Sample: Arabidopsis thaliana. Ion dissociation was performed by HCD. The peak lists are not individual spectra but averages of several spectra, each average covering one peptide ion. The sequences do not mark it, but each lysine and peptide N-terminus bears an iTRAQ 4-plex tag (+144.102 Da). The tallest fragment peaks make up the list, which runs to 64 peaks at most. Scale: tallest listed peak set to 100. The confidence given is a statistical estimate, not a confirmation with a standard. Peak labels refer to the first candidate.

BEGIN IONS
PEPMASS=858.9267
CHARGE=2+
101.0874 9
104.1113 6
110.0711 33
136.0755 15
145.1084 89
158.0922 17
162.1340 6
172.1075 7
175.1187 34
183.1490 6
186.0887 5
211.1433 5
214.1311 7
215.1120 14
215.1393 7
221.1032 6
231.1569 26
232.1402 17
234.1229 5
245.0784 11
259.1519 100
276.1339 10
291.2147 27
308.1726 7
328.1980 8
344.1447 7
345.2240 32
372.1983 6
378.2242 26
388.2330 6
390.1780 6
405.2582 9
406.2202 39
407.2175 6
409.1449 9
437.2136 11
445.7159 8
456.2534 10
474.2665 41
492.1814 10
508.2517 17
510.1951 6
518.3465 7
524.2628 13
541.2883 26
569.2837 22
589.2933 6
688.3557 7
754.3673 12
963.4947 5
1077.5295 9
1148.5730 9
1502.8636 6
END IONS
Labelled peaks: 175.1187 y1 +R | 232.1402 y2 +G | 345.2240 y3 +I | 474.2665 y4 +E | 589.2933 y5 +D | 688.3557 y6 +V | 963.4947 y8 +FQ | 1077.5295 y9 +N | 1148.5730 y10 +A | 259.1519 b1 +N | 406.2202 b2 +F | 569.2837 b3 +Y | 754.3673 b5 +AN | 158.0922 y1-NH3 | 214.1311 y2-H2O | 215.1120 y2-NH3 | 328.1980 y3-NH3 | 456.2534 y4-H2O | 231.1569 a1 | 378.2242 a2 | 541.2883 a3 | 186.0887 int AN | 245.0784 int DE | 276.1339 int FQ | 344.1447 int VDE | 390.1780 int NFQ | 136.0755 immonium Y | 145.1084 whole tag | 407.2175 b2 isotope
Rank 1: NFYANFQVDEIGR
Reliability: 99%
Explained intensity: 73%
Bond coverage: 11 of 12